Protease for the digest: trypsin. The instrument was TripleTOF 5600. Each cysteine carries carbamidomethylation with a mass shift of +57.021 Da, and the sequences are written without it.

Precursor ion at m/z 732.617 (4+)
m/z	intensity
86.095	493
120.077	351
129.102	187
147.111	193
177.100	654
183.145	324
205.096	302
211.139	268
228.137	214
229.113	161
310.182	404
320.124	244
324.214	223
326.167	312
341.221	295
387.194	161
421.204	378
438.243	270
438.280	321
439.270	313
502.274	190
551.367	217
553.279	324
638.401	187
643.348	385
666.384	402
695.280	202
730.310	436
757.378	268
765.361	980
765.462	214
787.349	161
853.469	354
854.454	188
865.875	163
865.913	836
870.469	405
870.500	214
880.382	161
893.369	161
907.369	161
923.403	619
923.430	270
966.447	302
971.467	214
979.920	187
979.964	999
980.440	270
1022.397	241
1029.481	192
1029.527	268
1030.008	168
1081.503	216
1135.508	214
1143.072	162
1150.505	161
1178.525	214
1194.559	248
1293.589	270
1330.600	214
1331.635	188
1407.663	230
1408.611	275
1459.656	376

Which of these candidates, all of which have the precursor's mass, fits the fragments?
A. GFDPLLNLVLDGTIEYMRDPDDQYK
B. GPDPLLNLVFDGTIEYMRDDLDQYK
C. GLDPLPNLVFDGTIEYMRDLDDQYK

Answer: A
Matched b and y fragment ions: 13 for A, 2 for B and 2 for C.

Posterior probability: 99%
Explained peaks: {"L/I immonium": 86.095, "y_1-H2O+": 129.102, "y_1+": 147.111, "a_2+": 177.100, "b_2+": 205.096, "b_3+": 320.124, "int LLN": 341.221, "y_3-NH3+": 421.204, "y_3+": 438.243, "b_6+": 643.348, "y_11++": 730.310, "b_7+": 757.378, "y_14++": 865.875, "b_8+": 870.469, "y_7+": 880.382, "y_15++": 923.403, "y_17++": 1029.481, "y_9-NH3+": 1150.505, "y_10+": 1330.600}